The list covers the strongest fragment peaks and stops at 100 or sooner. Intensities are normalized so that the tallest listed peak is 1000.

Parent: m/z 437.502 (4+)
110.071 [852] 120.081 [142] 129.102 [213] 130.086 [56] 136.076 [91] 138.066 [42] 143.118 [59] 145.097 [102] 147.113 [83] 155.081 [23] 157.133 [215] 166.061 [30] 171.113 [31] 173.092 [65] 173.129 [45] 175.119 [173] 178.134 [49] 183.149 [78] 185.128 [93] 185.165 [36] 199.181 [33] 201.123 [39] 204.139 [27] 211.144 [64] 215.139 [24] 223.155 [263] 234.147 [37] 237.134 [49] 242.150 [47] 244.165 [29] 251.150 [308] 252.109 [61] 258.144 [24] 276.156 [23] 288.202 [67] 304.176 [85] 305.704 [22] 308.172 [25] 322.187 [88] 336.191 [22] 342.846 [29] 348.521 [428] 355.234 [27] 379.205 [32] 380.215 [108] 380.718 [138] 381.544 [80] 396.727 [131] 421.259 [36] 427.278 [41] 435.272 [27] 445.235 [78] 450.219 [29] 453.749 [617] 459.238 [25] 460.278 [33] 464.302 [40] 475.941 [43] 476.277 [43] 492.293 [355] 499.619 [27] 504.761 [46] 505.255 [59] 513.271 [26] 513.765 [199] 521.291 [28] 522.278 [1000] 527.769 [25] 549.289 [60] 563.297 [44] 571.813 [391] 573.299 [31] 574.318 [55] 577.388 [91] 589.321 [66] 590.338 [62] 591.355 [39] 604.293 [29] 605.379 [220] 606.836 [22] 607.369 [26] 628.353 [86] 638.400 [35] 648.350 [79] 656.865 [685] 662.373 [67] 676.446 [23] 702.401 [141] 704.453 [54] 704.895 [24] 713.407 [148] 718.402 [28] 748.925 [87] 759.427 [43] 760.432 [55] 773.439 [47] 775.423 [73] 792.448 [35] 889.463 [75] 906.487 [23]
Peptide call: HLAIGLVHNGQYRIR (99%)
Mods: none; Formula: C78H127N27O19; Share of listed intensity explained: 74%; Backbone bonds with an ion: 11 of 14; Stretches of unproven order: H1-L2, G10-Q11, Y12-R13
Peak labels: 175.12 = y1+; 288.20 = y2+; 607.37 = y4+; 792.45 = y6+; 396.73 = y6++; 906.49 = y7+; 453.75 = y7++; 522.28 = y8++; 348.52 = y8+++; 571.81 = y9++; 381.54 = y9+++; 628.35 = y10++; 656.87 = y11++; 713.41 = y12++; 475.94 = y12+++; 748.93 = y13++; 499.62 = y13+++; 251.15 = b2+; 322.19 = b3+; 435.27 = b4+; 492.29 = b5+; 605.38 = b6+; 421.26 = b8++; 427.28 = y3-NH3+; 590.34 = y4-NH3+; 718.40 = y5-NH3+; 775.42 = y6-NH3+; 889.46 = y7-NH3+; 445.24 = y7-NH3++; 513.77 = y8-NH3++; 563.30 = y9-NH3++; 648.35 = y11-NH3++; 704.90 = y12-NH3++; 304.18 = b3-H2O+; 223.16 = a2+; 143.12 = int(IG-CO); 157.13 = int(LA-CO); 171.11 = int(IG); 185.13 = int(LA); 237.13 = int(VH); 242.15 = int(AIG); 252.11 = int(HN); 355.23 = int(LAIG); 505.26 = int(GQYR); 110.07 = imm(H); 136.08 = imm(Y); 476.28 = y12+++ 13C

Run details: Conditions of this sample: run type: standard. Peptides were fragmented with HCD. The peptides are synthetic standards.